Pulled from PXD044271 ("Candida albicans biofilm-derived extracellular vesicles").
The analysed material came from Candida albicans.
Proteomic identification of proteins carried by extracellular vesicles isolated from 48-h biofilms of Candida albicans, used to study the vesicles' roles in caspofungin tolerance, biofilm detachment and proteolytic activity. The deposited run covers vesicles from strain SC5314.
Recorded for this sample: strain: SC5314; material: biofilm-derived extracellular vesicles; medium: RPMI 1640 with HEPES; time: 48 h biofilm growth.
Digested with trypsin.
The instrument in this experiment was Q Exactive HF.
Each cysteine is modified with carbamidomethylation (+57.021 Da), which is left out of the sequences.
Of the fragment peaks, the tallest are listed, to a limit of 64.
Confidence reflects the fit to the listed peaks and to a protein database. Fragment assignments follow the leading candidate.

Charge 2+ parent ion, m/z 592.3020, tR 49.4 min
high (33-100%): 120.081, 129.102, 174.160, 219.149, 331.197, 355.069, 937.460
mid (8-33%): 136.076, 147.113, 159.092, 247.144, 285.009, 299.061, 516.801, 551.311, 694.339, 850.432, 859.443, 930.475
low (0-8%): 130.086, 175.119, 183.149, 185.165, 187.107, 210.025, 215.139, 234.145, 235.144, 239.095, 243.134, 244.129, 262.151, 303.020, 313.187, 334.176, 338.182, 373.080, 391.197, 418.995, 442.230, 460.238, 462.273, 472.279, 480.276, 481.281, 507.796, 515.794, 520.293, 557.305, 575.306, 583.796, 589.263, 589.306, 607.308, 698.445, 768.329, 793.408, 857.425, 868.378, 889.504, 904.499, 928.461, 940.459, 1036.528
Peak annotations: 147.113 is y1; 234.145 is y2; 331.197 is y3; 460.238 is y4; 607.308 is y5; 694.339 is y6; 793.408 is y7; 850.432 is y8; 937.460 is y9; 1036.528 is y10; 247.144 is b2; 334.176 is b3; 391.197 is b4; 129.102 is y1-H2O; 130.086 is y1-NH3; 313.187 is y3-H2O; 442.230 is y4-H2O; 219.149 is a2; 187.107 is internal-VS; 244.129 is internal-VSG; 120.081 is immonium F
Sequences that fit:
#1 FVSGVSFEPSK (0.99)
Matched intensity: 57%
From protein: ATP synthase subunit gamma (ATP3, A0A1D8PRY3)
Location: 186-196